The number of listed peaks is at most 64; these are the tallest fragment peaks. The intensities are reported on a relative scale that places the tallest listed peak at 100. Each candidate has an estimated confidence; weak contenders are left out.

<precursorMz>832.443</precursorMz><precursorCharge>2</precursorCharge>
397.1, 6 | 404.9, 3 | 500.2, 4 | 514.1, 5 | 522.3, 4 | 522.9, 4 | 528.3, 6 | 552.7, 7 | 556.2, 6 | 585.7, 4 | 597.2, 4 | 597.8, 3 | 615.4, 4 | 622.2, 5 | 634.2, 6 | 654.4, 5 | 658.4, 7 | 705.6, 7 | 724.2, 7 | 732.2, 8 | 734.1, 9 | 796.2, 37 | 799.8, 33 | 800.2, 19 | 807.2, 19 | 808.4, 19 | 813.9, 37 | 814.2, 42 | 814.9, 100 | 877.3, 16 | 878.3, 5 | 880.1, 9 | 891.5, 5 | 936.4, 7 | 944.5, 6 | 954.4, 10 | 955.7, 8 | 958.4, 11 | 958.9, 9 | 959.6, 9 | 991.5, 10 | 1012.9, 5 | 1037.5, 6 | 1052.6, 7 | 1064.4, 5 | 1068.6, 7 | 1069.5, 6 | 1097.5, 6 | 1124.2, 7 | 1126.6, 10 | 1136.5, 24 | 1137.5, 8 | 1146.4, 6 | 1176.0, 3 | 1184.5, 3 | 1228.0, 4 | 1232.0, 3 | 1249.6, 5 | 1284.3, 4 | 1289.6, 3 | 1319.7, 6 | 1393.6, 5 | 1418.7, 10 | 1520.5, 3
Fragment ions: b4-H2O 397.1; a5 500.2; y4 522.3; b5 528.3; b6-H2O 597.2; b6 615.4; y7 807.2; y8 936.4; a9 944.5; b9-H2O 954.4; y10 1136.5; y10 isotope 1137.5; y11 1249.6; b12 1289.6; b13 1418.7
First choice: DVSLLSIEDGIFEVK
ID confidence: good
Backbone bonds with an ion: 8 of 14 | Observed mass: 1662.871 Da | Residues the ladder does not order: D1-L4, D9-I11, V14-K15

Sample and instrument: The sample was prepared from Saccharomyces cerevisiae. Sample details: material: Rad3-protein A immunoprecipitate (TFIIH) from whole-cell extract; medium: CSM minus leucine; extract: IgG pull-down, TEV elution, trypsin digest. Protein cleavage by trypsin. Measurements were performed with Orbitrap Eclipse as the instrument. Expect fragment mass errors of up to 0.5 m/z.